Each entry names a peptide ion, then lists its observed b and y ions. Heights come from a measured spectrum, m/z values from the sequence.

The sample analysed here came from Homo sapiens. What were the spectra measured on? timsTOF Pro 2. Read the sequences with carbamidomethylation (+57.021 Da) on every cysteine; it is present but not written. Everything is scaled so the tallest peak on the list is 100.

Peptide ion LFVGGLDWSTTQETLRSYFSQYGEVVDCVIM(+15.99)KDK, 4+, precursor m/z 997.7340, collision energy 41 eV
m/z 261.160 intensiteit 100 = b2+
m/z 360.228 intensiteit 63 = b3+
m/z 417.250 intensiteit 57 = b4+
m/z 474.271 intensiteit 61 = b5+
m/z 537.270 intensiteit 43 = y4+
m/z 587.355 intensiteit 60 = b6+
m/z 702.382 intensiteit 56 = b7+
m/z 888.461 intensiteit 32 = b8+
m/z 975.493 intensiteit 57 = b9+
m/z 1024.480 intensiteit 47 = y8+
m/z 1101.547 intensiteit 33 = b19++
m/z 1123.549 intensiteit 71 = y9+
m/z 1170.554 intensiteit 43 = y19++
m/z 1222.617 intensiteit 39 = y10+
m/z 1227.096 intensiteit 64 = y20++

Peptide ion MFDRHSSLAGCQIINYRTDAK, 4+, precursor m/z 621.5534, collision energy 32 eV
m/z 218.150 intensiteit 47 = y2+
m/z 279.116 intensiteit 32 = b2+
m/z 344.155 intensiteit 34 = b5++
m/z 377.198 intensiteit 48 = y6++
m/z 387.671 intensiteit 42 = b6++
m/z 394.143 intensiteit 28 = b3+
m/z 431.187 intensiteit 100 = b7++
m/z 434.225 intensiteit 46 = y4+
m/z 487.729 intensiteit 97 = b8++
m/z 490.762 intensiteit 49 = y8++
m/z 523.248 intensiteit 37 = b9++
m/z 547.304 intensiteit 80 = y9++
m/z 550.244 intensiteit 41 = b4+
m/z 551.759 intensiteit 45 = b10++
m/z 590.326 intensiteit 45 = y5+
m/z 611.333 intensiteit 30 = y10++
m/z 631.774 intensiteit 65 = b11++
m/z 687.303 intensiteit 33 = b5+
m/z 691.348 intensiteit 46 = y11++
m/z 695.803 intensiteit 66 = b12++
m/z 719.859 intensiteit 62 = y12++
m/z 752.345 intensiteit 29 = b13++
m/z 753.389 intensiteit 37 = y6+
m/z 755.378 intensiteit 38 = y13++
m/z 774.335 intensiteit 22 = b6+
m/z 808.887 intensiteit 29 = b14++
m/z 811.920 intensiteit 43 = y14++
m/z 855.436 intensiteit 47 = y15++
m/z 861.367 intensiteit 40 = b7+
m/z 865.909 intensiteit 29 = b15++
m/z 867.432 intensiteit 65 = y7+
m/z 898.952 intensiteit 32 = y16++
m/z 947.440 intensiteit 19 = b16++
m/z 967.481 intensiteit 26 = y17++
m/z 974.451 intensiteit 17 = b8+
m/z 980.516 intensiteit 53 = y8+
m/z 1045.488 intensiteit 27 = b9+
m/z 1093.600 intensiteit 19 = y9+
m/z 1102.510 intensiteit 16 = b10+
m/z 1221.659 intensiteit 22 = y10+
m/z 1381.689 intensiteit 12 = y11+

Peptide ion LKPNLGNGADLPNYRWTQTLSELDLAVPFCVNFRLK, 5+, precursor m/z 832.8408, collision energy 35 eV
m/z 433.248 intensiteit 54 = b9++
m/z 468.758 intensiteit 20 = y7++
m/z 490.762 intensiteit 53 = b10++
m/z 547.304 intensiteit 55 = b11++
m/z 563.366 intensiteit 40 = y4+
m/z 566.366 intensiteit 32 = b5+
m/z 590.818 intensiteit 33 = y9++
m/z 640.353 intensiteit 42 = y10++
m/z 675.871 intensiteit 100 = y11++
m/z 677.409 intensiteit 33 = y5+
m/z 732.413 intensiteit 46 = y12++
m/z 734.383 intensiteit 15 = b14++
m/z 776.478 intensiteit 44 = y6+
m/z 789.927 intensiteit 39 = y13++
m/z 794.452 intensiteit 20 = b8+
m/z 846.469 intensiteit 67 = y14++
m/z 865.489 intensiteit 23 = b9+
m/z 905.473 intensiteit 55 = b16++
m/z 910.990 intensiteit 46 = y15++
m/z 936.508 intensiteit 15 = y7+
m/z 954.506 intensiteit 86 = y16++
m/z 955.997 intensiteit 38 = b17++
m/z 980.516 intensiteit 57 = b10+
m/z 1011.048 intensiteit 32 = y17++
m/z 1020.026 intensiteit 46 = b18++
m/z 1061.572 intensiteit 19 = y18++
m/z 1070.550 intensiteit 16 = b19++
m/z 1093.600 intensiteit 20 = b11+
m/z 1170.608 intensiteit 40 = b21++
m/z 1180.630 intensiteit 28 = y9+
m/z 1190.653 intensiteit 32 = b12+
m/z 1235.130 intensiteit 39 = b22++
m/z 1279.698 intensiteit 26 = y10+
m/z 1304.696 intensiteit 16 = b13+
m/z 1349.185 intensiteit 34 = b24++
m/z 1350.735 intensiteit 30 = y11+
m/z 1578.846 intensiteit 4 = y13+

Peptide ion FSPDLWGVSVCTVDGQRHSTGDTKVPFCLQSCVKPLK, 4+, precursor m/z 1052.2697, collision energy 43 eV
m/z 235.108 intensiteit 100 = b2+
m/z 560.271 intensiteit 53 = b5+
m/z 738.889 intensiteit 84 = y12++
m/z 746.351 intensiteit 58 = b6+
m/z 788.423 intensiteit 62 = y13++
m/z 902.441 intensiteit 70 = b8+
m/z 902.994 intensiteit 65 = y15++
m/z 1151.588 intensiteit 81 = y20++
m/z 1476.770 intensiteit 28 = y12+

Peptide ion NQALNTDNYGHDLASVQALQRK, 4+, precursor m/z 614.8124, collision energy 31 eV
m/z 243.109 intensiteit 32 = b2+
m/z 272.682 intensiteit 17 = y4++
m/z 308.200 intensiteit 18 = y5++
m/z 314.146 intensiteit 56 = b3+
m/z 372.230 intensiteit 26 = y6++
m/z 421.764 intensiteit 28 = y7++
m/z 427.230 intensiteit 51 = b4+
m/z 431.272 intensiteit 31 = y3+
m/z 465.280 intensiteit 15 = y8++
m/z 500.799 intensiteit 45 = y9++
m/z 541.273 intensiteit 10 = b5+
m/z 544.357 intensiteit 30 = y4+
m/z 557.341 intensiteit 15 = y10++
m/z 614.854 intensiteit 27 = y11++
m/z 615.394 intensiteit 84 = y5+
m/z 683.383 intensiteit 19 = y12++
m/z 711.894 intensiteit 25 = y13++
m/z 728.826 intensiteit 17 = b13++
m/z 743.452 intensiteit 100 = y6+
m/z 757.348 intensiteit 15 = b7+
m/z 764.345 intensiteit 15 = b14++
m/z 793.426 intensiteit 22 = y14++
m/z 807.861 intensiteit 14 = b15++
m/z 842.521 intensiteit 16 = y7+
m/z 850.447 intensiteit 23 = y15++
m/z 871.390 intensiteit 10 = b8+
m/z 907.961 intensiteit 34 = y16++
m/z 929.553 intensiteit 30 = y8+
m/z 956.943 intensiteit 24 = b18++
m/z 958.485 intensiteit 35 = y17++
m/z 1000.590 intensiteit 17 = y9+
m/z 1013.485 intensiteit 10 = b19++
m/z 1015.506 intensiteit 71 = y18++
m/z 1034.454 intensiteit 8 = b9+
m/z 1072.048 intensiteit 7 = y19++
m/z 1077.514 intensiteit 16 = b20++
m/z 1113.674 intensiteit 12 = y10+
m/z 1228.701 intensiteit 3 = y11+
m/z 1365.760 intensiteit 15 = y12+
m/z 1422.781 intensiteit 6 = y13+
m/z 1585.844 intensiteit 8 = y14+

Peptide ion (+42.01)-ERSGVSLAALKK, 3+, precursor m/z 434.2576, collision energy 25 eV
m/z 275.208 intensiteit 31 = y2+
m/z 286.145 intensiteit 4 = b5++
m/z 329.661 intensiteit 78 = b6++
m/z 365.745 intensiteit 49 = y7++
m/z 388.292 intensiteit 29 = y3+
m/z 459.329 intensiteit 72 = y4+
m/z 530.366 intensiteit 82 = y5+
m/z 571.283 intensiteit 47 = b5+
m/z 643.450 intensiteit 100 = y6+
m/z 658.315 intensiteit 96 = b6+
m/z 730.482 intensiteit 88 = y7+
m/z 771.400 intensiteit 44 = b7+
m/z 842.437 intensiteit 39 = b8+
m/z 913.474 intensiteit 17 = b9+
m/z 1026.558 intensiteit 15 = b10+

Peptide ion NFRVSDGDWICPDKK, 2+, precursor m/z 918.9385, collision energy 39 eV
m/z 275.208 intensiteit 98 = y2+
m/z 487.287 intensiteit 72 = y4+
m/z 647.318 intensiteit 96 = y5+
m/z 719.347 intensiteit 54 = b6+
m/z 891.396 intensiteit 65 = b8+
m/z 946.482 intensiteit 100 = y7+
m/z 1118.530 intensiteit 35 = y9+
m/z 1190.559 intensiteit 26 = b10+
m/z 1419.657 intensiteit 36 = y12+

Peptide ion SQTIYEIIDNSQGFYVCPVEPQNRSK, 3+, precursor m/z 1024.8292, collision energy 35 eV
m/z 365.204 intensiteit 66 = y6++
m/z 429.725 intensiteit 100 = y7++
m/z 430.230 intensiteit 45 = b4+
m/z 527.786 intensiteit 43 = y9++
m/z 593.293 intensiteit 39 = b5+
m/z 607.801 intensiteit 63 = y10++
m/z 657.335 intensiteit 51 = y11++
m/z 722.336 intensiteit 19 = b6+
m/z 729.400 intensiteit 36 = y6+
m/z 738.867 intensiteit 63 = y12++
m/z 835.420 intensiteit 18 = b7+
m/z 840.912 intensiteit 47 = y14++
m/z 948.504 intensiteit 38 = b8+
m/z 1005.479 intensiteit 64 = y17++
m/z 1063.531 intensiteit 30 = b9+
m/z 1119.534 intensiteit 43 = y19++
m/z 1176.076 intensiteit 78 = y20++
m/z 1240.597 intensiteit 66 = y21++
m/z 1322.129 intensiteit 30 = y22++
m/z 1378.671 intensiteit 15 = y23++
m/z 1429.195 intensiteit 44 = y24++

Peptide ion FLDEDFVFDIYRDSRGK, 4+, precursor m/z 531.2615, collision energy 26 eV
m/z 376.187 intensiteit 17 = b3+
m/z 441.233 intensiteit 16 = y7++
m/z 447.267 intensiteit 17 = y4+
m/z 497.775 intensiteit 21 = y8++
m/z 555.289 intensiteit 20 = y9++
m/z 620.256 intensiteit 27 = b5+
m/z 628.823 intensiteit 100 = y10++
m/z 678.357 intensiteit 28 = y11++
m/z 751.891 intensiteit 13 = y12++
m/z 767.325 intensiteit 16 = b6+
m/z 809.405 intensiteit 22 = y13++
m/z 873.926 intensiteit 23 = y14++
m/z 931.439 intensiteit 22 = y15++
m/z 988.463 intensiteit 11 = b16++

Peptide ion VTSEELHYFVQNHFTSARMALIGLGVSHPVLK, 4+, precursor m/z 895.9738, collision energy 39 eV
m/z 456.318 intensiteit 50 = y4+
m/z 593.377 intensiteit 63 = y5+
m/z 659.325 intensiteit 26 = b6+
m/z 667.325 intensiteit 92 = b11++
m/z 680.409 intensiteit 45 = y6+
m/z 724.346 intensiteit 100 = b12++
m/z 779.477 intensiteit 45 = y7+
m/z 792.876 intensiteit 70 = b13++
m/z 796.384 intensiteit 8 = b7+
m/z 836.499 intensiteit 53 = y8+
m/z 1006.604 intensiteit 28 = y10+
m/z 1139.539 intensiteit 68 = b19++
m/z 1205.584 intensiteit 23 = b10+
m/z 1231.600 intensiteit 86 = b21++
m/z 1232.772 intensiteit 51 = y12+
m/z 1316.652 intensiteit 90 = b23++

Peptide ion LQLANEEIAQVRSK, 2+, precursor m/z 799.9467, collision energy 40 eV
m/z 355.234 intensiteit 92 = b3+
m/z 390.246 intensiteit 100 = y3+
m/z 426.271 intensiteit 76 = b4+
m/z 489.314 intensiteit 53 = y4+
m/z 617.373 intensiteit 40 = y5+
m/z 669.357 intensiteit 42 = b6+
m/z 688.410 intensiteit 51 = y6+
m/z 798.399 intensiteit 56 = b7+
m/z 801.494 intensiteit 45 = y7+
m/z 911.483 intensiteit 45 = b8+
m/z 930.537 intensiteit 60 = y8+
m/z 982.520 intensiteit 15 = b9+
m/z 1059.579 intensiteit 40 = y9+
m/z 1173.622 intensiteit 30 = y10+
m/z 1209.647 intensiteit 35 = b11+
m/z 1244.659 intensiteit 19 = y11+
m/z 1357.743 intensiteit 34 = y12+